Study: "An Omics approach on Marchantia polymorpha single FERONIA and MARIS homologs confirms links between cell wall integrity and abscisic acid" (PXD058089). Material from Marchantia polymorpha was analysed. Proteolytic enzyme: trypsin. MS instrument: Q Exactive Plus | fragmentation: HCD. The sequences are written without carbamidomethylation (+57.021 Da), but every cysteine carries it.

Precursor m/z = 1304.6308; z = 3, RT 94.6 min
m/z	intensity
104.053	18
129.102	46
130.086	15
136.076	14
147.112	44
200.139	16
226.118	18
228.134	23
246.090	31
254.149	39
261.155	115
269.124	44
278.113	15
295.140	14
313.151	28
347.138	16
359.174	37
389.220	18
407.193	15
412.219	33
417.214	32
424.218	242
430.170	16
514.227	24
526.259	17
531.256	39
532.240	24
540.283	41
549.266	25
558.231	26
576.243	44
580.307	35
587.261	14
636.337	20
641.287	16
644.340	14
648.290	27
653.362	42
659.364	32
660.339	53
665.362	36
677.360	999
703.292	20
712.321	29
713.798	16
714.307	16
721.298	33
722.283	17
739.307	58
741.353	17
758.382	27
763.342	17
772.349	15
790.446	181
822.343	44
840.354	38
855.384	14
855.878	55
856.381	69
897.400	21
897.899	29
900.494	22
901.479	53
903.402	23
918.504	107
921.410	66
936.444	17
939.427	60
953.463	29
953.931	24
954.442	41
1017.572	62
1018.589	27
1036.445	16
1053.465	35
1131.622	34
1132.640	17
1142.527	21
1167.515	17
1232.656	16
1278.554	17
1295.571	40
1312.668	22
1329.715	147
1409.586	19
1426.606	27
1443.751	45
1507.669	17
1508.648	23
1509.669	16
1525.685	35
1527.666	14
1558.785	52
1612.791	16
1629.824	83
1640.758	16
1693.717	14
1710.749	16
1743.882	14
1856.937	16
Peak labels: 104.05 imm M | 129.10 y1-H2O | 130.09 y1-NH3 | 136.08 imm Y | 147.11 y1 | 200.14 internal-NI-CO | 228.13 internal-NI | 246.09 b3 | 254.15 internal-PGV | 261.16 y2 | 278.11 internal-YN | 295.14 internal-NPT-H2O | 313.15 internal-NPT | 347.14 b4 | 359.17 internal-QMV | 407.19 y3-NH3 | 412.22 internal-PTNV | 417.21 internal-ATLM | 424.22 y3 | 430.17 b5-H2O | 531.26 internal-PGVYN | 558.23 b6-H2O | 576.24 b6 | 580.31 y5 | 653.36 internal-PTNVQL | 660.34 y6-NH3 | 665.36 y12++ | 677.36 y6 | 721.30 b7-H2O | 722.28 b7-NH3 | 739.31 b7 | 790.45 y7 | 822.34 b8-H2O | 840.35 b8 | 901.48 y8-NH3 | 918.50 y8 | 921.41 b9-H2O | 939.43 b9 | 1017.57 y9 | 1036.45 b10-NH3 | 1053.47 b10 | 1131.62 y10 | 1167.52 b11 | 1232.66 y11 | 1295.57 b12 | 1329.72 y12 | 1409.59 b13-NH3 | 1426.61 b13 | 1443.75 y13 | 1507.67 b14-H2O | 1508.65 b14-NH3 | 1525.69 b14 | 1558.79 y14 | 1612.79 y15-NH3 | 1629.82 y15 | 1693.72 b16-NH3 | 1710.75 b16 | 1856.94 y17
Ranking:
- MGGTTQYTVNNQMVNATLMNIADNPTNVQLPGVYNK | secure
Mods: none
Error: +1.4 ppm
Cleavages seen: 27 of 35
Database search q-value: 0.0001